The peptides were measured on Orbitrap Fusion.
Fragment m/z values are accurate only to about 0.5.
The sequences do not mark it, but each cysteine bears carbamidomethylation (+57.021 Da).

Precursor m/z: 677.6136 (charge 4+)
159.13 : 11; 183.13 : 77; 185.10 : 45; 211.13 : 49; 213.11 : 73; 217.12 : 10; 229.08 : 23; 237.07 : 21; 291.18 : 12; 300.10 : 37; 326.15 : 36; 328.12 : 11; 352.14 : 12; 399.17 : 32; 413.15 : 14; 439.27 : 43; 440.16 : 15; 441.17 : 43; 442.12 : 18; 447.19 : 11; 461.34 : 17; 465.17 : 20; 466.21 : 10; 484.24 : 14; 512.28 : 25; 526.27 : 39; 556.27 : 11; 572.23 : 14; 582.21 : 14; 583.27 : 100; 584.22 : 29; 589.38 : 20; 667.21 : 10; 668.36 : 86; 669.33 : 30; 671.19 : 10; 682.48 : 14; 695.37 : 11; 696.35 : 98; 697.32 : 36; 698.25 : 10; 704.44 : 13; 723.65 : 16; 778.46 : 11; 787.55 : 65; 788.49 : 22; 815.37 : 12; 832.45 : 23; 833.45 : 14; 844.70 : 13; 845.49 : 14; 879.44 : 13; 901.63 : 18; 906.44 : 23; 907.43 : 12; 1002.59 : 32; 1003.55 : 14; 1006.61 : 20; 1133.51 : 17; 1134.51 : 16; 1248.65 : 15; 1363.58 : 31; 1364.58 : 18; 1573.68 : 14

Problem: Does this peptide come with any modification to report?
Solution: Affirmative: a heavy SILAC label on R1, a heavy SILAC label on K23 and a heavy SILAC label on K24.

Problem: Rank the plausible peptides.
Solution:
* R[Label:13C(6)15N(4)]FPDGIPLLDPIDDMGIQDQGLK[Label:13C(6)15N(2)]K[Label:13C(6)15N(2)]: 99%

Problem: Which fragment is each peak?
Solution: y2 at 291.18, y4 at 461.34, b4 at 526.27, b5 at 583.27, b5 isotope at 584.22, y5 at 589.38, a6 at 668.36, y12 2+ at 682.48, b6 at 696.35, b6 isotope at 697.32, y6 at 704.44, y14-H2O 2+ at 778.46, y14 2+ at 787.55, y7-NH3 at 815.37, y7 at 832.45, y7 isotope at 833.45, y16 2+ at 901.63, b8 at 906.44, b8 isotope at 907.43, y9 at 1002.59, y9 isotope at 1003.55, y18 2+ at 1006.61, y10 at 1133.51, y11 at 1248.65, y12 at 1363.58, y12 isotope at 1364.58, y14 at 1573.68